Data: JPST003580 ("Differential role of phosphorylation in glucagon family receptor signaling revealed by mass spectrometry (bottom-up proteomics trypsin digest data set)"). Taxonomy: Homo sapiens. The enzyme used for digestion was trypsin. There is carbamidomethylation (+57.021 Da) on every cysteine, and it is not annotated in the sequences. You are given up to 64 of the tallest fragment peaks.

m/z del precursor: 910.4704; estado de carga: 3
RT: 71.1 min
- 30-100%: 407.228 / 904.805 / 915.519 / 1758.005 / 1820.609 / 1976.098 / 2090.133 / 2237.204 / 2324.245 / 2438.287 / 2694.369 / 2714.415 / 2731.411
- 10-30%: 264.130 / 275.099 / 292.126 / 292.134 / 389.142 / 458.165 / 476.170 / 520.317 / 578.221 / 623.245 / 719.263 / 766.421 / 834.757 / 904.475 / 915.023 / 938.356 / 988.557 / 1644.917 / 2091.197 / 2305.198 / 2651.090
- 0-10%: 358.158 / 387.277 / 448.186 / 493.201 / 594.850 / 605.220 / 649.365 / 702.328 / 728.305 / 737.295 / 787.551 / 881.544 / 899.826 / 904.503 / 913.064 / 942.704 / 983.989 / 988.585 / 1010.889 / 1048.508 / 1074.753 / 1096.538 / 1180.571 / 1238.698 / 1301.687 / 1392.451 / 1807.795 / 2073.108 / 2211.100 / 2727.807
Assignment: QYNSFNFALLEDVQAKVLEIPYK, probability 0.99
Modified residues: none
Elemental formula: C128H193N29O37
Calculated mass: 2728.4112 Da
Mass error: -8.0 ppm
Intensity explained: 58%
Cleavages seen: 13 of 22
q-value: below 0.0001
Organism: Homo sapiens
Measured neutral mass: 2728.389 Da
What each peak is: a2 264.130, b2-NH3 275.099, b2 292.126, internal-LED 358.158, b3-NH3 389.142, y3 407.228, b4-NH3 476.170, b4 493.201, y4 520.317, y10^2 594.850, b5-NH3 623.245, y5 649.365, b6-NH3 737.295, y13^2 766.421, parent-H2O^3 904.475, parent-NH3^3 904.805, y16^2 915.023, y17^2 988.557, b19-H2O^2 1096.538, b10-H2O 1180.571, y14 1644.917, y15 1758.005, y17 1976.098, y18-NH3 2073.108, y18 2090.133, y19 2237.204, b20-H2O 2305.198, y20 2324.245, y21 2438.287